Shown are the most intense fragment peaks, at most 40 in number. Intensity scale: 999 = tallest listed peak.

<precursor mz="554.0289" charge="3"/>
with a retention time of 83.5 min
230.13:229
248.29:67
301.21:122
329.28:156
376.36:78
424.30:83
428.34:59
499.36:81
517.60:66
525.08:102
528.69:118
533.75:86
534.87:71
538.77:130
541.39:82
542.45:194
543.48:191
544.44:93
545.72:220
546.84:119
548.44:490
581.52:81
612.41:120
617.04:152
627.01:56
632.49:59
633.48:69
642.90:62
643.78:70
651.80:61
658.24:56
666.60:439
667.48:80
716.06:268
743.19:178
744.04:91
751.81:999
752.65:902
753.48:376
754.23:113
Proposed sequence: (tmt)-VVALSNNK(tmt)K(tmt)
Reliability: confident
Modified residues: a TMT 6/10/11-plex tag on the N-terminus, a TMT 6/10/11-plex tag on K8 and a TMT 6/10/11-plex tag on K9
Elemental formula: C66[13C]12H137N16[15N]3O19
Calculated monoisotopic mass: 1659.0652 Da
Precursor error: -0.2 ppm
Matched intensity: 29%
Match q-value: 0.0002
Observed mass: 1659.065 Da
Peak identities:
230.13:229 [unknown]
248.29:67 [unknown]
301.21:122 [a1]
329.28:156 [b1]
376.36:78 [y1]
424.30:83 [y3++]
428.34:59 [b2]
499.36:81 [b3]
517.60:66 [unknown]
525.08:102 [y5++]
528.69:118 [unknown]
533.75:86 [unknown]
534.87:71 [unknown]
538.77:130 [unknown]
541.39:82 [unknown]
542.45:194 [unknown]
543.48:191 [unknown]
544.44:93 [unknown]
545.72:220 [unknown]
546.84:119 [unknown]
548.44:490 [precursor-H2O+++]
581.52:81 [y6++]
612.41:120 [b4]
617.04:152 [y7++]
627.01:56 [unknown]
632.49:59 [unknown]
633.48:69 [unknown]
642.90:62 [b8++]
643.78:70 [unknown]
651.80:61 [unknown]
658.24:56 [unknown]
666.60:439 [y8++]
667.48:80 [unknown]
716.06:268 [unknown]
743.19:178 [unknown]
744.04:91 [unknown]
751.81:999 [unknown]
752.65:902 [unknown]
753.48:376 [unknown]
754.23:113 [unknown]

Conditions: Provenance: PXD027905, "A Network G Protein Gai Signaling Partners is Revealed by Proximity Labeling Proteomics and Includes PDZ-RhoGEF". organism=Homo sapiens. Proteins were digested with trypsin. Acquisition details: instrument Orbitrap Fusion, fragmentation CID. The fragment scans are low resolution (about ±0.5 m/z).